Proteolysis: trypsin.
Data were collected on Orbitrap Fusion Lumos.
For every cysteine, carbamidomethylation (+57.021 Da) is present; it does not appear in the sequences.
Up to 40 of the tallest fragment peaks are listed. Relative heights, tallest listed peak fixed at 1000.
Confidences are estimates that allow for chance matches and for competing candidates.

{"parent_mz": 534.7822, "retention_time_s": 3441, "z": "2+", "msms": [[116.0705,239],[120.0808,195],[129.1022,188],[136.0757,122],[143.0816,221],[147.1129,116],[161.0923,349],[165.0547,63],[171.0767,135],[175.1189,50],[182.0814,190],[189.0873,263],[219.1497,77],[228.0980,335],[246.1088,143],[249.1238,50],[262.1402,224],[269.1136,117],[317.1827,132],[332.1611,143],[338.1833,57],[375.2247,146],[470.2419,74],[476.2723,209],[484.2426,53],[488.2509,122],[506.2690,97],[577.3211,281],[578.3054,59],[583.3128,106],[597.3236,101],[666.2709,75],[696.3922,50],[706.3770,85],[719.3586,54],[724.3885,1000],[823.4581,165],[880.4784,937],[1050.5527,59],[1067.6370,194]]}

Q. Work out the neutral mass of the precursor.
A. By the relation M = (m/z − 1.00728) × 2, M is 1067.550 Da.

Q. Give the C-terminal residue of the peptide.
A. Lysine, i.e. K.

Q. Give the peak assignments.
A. 147.1129: y1 +K, 262.1402: y2 +D, 375.2247: y3 +I, 476.2723: y4 +T, 577.3211: y5 +T, 724.3885: y6 +F, 823.4581: y7 +V, 880.4784: y8 +G, 189.0873: b2 +ST, 246.1088: b3 +G, 129.1022: y1-H2O, 706.3770: y6-H2O, 171.0767: b2-H2O, 228.0980: b3-H2O, 161.0923: a2, 249.1238: internal FT, 120.0808: imm F

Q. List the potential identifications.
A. STGVFTTIDK
Match confidence: very strong